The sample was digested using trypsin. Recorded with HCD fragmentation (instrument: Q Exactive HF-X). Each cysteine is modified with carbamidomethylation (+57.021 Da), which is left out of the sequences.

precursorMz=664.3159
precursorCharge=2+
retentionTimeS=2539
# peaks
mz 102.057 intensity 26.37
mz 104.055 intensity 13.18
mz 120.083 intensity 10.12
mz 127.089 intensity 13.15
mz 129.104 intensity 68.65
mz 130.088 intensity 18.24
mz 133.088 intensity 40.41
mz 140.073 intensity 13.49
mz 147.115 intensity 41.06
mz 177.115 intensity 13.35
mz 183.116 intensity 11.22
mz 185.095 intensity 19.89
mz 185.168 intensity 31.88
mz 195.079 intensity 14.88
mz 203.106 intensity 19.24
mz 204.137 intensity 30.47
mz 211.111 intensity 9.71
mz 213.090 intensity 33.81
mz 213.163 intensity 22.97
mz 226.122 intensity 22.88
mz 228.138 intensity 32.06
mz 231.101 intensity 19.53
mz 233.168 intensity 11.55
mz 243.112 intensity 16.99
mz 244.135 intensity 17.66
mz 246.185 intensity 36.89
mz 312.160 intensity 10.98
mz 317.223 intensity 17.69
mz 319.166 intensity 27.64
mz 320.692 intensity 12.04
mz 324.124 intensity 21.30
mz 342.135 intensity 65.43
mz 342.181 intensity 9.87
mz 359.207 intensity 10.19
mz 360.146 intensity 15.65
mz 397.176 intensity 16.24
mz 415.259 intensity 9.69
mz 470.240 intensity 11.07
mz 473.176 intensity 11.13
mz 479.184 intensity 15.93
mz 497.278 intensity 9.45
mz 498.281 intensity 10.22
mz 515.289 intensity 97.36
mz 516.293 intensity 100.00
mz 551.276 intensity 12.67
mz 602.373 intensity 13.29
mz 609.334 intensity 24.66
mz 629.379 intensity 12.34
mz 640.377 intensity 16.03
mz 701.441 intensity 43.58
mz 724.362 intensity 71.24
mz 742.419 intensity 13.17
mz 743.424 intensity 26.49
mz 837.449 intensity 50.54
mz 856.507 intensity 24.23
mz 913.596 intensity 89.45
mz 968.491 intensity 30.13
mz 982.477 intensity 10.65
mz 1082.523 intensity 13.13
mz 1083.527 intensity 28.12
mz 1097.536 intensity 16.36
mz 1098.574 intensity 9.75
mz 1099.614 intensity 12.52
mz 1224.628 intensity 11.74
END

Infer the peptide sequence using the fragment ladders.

The 2+ precursor ion, m/z 664.3159, has neutral mass 1326.617 Da.

y series (read from the C-terminus; start 19.018, water plus a proton):
y1 147.115: +128.097 = K
y2 246.185: +99.070 = V
y3 317.223: +71.038 = A
y5 609.334: +292.111 = a gap (could be E + Y, in either order)
y6 724.362: +115.028 = D
y7 837.449: +113.087 = L/I
y8 968.491: +131.042 = M
y9 1097.536: +129.045 = E
Taking the last y ion from MH+ leaves 230.09 = a gap (could be E + T, in either order)

Beginning at a proton (1.007), read the b ions from the N-terminus:
b2 231.101: +230.094 = a gap (could be E + T, or M + V, in either order)
b3 360.146: +129.045 = E

That gives [230.094]EMLD[292.111]AVK; these steps do not settle the rest. Read L as L or I.

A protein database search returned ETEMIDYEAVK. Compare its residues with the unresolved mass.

230.094 = ET (calculated 230.090)
292.111 = YE (calculated 292.106)
Peptide mass: 1326.601 Da (calculated).

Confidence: 0.99
Annotation:
- y1, 147.115
- y2, 246.185
- y3, 317.223
- y5, 609.334
- y6, 724.362
- y7, 837.449
- y8, 968.491
- y9, 1097.536
- b2, 231.101
- b3, 360.146
- y1-H2O, 129.104
- y1-NH3, 130.088
- b2-H2O, 213.090
- b3-H2O, 342.135
- b4-H2O, 473.176
- a1, 102.057
- a2, 203.106
- internal-DYEA, 479.184
- Imm-M, 104.055